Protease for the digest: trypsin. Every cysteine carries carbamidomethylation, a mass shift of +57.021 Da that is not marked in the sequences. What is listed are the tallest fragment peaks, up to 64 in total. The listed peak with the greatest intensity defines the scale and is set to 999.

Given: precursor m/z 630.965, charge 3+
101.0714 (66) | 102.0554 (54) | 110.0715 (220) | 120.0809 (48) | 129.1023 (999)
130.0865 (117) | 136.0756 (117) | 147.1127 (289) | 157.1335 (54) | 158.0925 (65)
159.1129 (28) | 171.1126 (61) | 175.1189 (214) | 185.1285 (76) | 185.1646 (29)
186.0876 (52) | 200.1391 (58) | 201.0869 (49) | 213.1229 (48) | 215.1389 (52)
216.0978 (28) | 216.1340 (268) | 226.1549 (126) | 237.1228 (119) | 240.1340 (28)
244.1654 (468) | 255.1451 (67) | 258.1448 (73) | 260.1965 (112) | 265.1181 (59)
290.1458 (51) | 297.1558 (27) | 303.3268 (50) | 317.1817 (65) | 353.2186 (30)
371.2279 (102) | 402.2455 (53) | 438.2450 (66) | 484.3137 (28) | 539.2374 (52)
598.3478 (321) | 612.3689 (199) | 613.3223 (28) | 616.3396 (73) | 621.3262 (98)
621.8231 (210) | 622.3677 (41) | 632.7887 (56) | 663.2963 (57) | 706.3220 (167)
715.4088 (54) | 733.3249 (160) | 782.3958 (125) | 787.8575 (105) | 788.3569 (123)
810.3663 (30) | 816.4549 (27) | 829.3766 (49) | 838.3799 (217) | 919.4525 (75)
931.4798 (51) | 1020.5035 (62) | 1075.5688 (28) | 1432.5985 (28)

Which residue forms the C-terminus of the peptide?
Lysine (K).

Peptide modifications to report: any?
No, there is none to report.

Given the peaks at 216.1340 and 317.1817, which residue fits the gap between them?
For a gap of 101.0477, the match is threonine (T), with residue mass 101.0477.

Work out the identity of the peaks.
129.1023 = y1-H2O, 244.1654 = y2, 147.1127 = y1, 216.1340 = b2, 110.0715 = immonium H, 838.3799 = y14²⁺, 706.3220 = y12²⁺, 226.1549 = y2-H2O, 782.3958 = y7, 788.3569 = y13²⁺+i, 130.0865 = y1-NH3, 136.0756 = immonium Y, 787.8575 = y13²⁺, 919.4525 = y8, 438.2450 = y4, 317.1817 = b3, 1020.5035 = y9, 632.7887 = y11²⁺, 102.0554 = immonium E, 829.3766 = y14-H2O²⁺, 120.0809 = immonium F, 622.3677 = y6

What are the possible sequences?
SKTYFDETHCAIGHPK, probability 99%

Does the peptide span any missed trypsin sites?
Total missed: 1 (after K2).

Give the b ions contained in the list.
b2 and b3.

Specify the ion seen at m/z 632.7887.
m/z 632.7887 is y11²⁺: the last 11 residues (DETHCAIGHPK), charge 2+.